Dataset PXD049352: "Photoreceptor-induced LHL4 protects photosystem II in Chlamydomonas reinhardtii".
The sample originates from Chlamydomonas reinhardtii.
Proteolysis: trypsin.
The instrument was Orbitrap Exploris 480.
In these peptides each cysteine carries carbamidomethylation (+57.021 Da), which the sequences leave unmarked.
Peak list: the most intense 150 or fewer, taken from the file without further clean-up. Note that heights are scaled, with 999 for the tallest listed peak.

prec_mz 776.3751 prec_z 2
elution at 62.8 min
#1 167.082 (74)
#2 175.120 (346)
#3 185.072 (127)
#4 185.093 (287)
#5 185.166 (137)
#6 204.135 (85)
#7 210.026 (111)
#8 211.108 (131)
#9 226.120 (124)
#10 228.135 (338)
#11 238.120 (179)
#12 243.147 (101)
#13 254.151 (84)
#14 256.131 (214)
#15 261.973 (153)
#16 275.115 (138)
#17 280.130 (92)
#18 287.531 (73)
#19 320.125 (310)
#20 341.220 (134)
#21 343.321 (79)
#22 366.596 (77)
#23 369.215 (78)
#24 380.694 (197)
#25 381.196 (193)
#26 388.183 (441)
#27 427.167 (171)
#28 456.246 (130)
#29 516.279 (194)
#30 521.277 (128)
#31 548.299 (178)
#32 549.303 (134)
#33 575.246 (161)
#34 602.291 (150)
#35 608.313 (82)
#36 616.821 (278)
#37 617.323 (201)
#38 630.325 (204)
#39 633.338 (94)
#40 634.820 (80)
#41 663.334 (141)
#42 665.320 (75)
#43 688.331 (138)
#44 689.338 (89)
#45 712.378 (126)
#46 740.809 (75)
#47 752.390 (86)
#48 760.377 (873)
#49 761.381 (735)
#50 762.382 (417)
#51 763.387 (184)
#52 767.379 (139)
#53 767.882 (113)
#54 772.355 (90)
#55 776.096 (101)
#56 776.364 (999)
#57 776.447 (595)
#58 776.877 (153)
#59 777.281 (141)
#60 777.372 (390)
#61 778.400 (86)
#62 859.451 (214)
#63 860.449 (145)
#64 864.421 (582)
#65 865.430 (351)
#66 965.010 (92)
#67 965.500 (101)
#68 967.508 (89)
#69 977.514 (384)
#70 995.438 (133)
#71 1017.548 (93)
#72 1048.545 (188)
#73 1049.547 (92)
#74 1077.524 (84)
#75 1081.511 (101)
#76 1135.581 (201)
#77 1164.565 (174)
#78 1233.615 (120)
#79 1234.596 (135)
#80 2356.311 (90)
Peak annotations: 167.082 -> internal PS-H2O, 185.093 -> internal PS, 226.120 -> internal PAG, 238.120 -> internal PSA-H2O, 243.147 -> internal NK, 256.131 -> internal PSA, 320.125 -> b3, 369.215 -> internal PSAL, 388.183 -> y5, 456.246 -> internal PSALS, 516.279 -> y6, 575.246 -> b6, 608.313 -> y13-NH3(2+), 616.821 -> y13(2+), 617.323 -> y13(2+) 13C, 630.325 -> y7, 665.320 -> y14-H2O(2+), 688.331 -> b7, 689.338 -> b7 13C, 767.379 -> p-H2O(2+), 767.882 -> p-H2O(2+) 13C, 864.421 -> y9, 865.430 -> y9 13C, 977.514 -> y10, 1048.545 -> y11, 1049.547 -> y11 13C, 1135.581 -> y12, 1164.565 -> b11
Sequence: FGDPSALSFNKPAGSG (very high)
Mods: none
Precursor error: -0.6 ppm
Intensity explained: 36%
Cleavages seen: 8 of 15
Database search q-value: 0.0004
Species: Chlamydomonas reinhardtii
Precursor neutral mass: 1550.736 Da
Order taken from the database: F1-D3, S8-F9, P12-G16